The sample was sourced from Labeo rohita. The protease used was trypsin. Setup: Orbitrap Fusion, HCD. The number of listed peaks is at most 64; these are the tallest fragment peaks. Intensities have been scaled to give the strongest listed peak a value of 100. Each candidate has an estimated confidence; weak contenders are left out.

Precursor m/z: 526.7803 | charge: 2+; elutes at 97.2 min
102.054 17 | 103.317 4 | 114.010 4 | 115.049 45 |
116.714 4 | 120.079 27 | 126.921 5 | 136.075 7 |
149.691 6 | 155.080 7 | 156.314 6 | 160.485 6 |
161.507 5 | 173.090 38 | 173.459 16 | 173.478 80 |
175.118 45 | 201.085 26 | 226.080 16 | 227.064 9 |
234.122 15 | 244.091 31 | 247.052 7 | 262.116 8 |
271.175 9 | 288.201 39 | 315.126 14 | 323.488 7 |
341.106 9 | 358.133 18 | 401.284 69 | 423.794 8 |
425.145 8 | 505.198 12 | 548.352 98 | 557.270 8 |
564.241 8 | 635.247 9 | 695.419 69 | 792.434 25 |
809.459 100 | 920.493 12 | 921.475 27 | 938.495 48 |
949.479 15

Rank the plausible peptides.
1. [+43.0058]-AENFFILR - fairly high, 90%

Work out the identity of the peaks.
mz,ion
102.054,imm E
115.049,b_1
120.079,imm F
175.118,y_1
226.080,b_2-H2O
234.122,internal-NF-CO
244.091,b_2
262.116,internal-NF
271.175,y_2-NH3
288.201,y_2
341.106,b_3-NH3
358.133,b_3
401.284,y_3
505.198,b_4
548.352,y_4
635.247,b_5-NH3
695.419,y_5
792.434,y_6-NH3
809.459,y_6
920.493,y_7-H2O
921.475,y_7-NH3
938.495,y_7

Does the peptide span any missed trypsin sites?
No site was missed.

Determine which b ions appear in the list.
b1, b2, b3 and b4.

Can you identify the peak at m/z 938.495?
You are looking at y_7 at m/z 938.495, which corresponds to the last 7 residues (ENFFILR), charge 1+.

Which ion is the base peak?
m/z 809.459 is y_6: the last 6 residues (NFFILR), charge 1+.